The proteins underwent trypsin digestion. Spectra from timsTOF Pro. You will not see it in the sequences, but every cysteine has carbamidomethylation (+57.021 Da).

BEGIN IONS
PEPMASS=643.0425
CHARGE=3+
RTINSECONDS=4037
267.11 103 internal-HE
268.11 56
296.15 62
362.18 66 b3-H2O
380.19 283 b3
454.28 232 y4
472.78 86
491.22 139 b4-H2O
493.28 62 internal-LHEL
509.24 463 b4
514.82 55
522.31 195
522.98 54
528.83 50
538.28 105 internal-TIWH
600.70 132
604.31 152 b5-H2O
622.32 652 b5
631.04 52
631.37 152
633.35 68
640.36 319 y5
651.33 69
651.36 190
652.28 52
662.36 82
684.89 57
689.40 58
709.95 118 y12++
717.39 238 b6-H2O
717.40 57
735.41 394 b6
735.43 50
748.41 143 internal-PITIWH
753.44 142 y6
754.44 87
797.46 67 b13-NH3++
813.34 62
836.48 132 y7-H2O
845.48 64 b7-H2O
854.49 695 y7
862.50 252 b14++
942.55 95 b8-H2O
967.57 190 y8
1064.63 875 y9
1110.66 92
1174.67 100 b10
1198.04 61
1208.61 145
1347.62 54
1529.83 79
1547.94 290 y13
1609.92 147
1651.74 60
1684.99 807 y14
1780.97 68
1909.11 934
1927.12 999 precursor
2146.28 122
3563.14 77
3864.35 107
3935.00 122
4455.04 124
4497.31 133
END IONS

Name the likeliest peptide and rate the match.
ELHELLKPITIWHIGK
P(correct): 0.99

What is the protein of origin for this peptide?
HECT-type E3 ubiquitin transferase (EDS130_LOCUS30493, A0A815DJP2, Adineta ricciae), residues 33 to 48; the same sequence is also encoded elsewhere (other genes: 2).

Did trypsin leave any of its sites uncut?
No.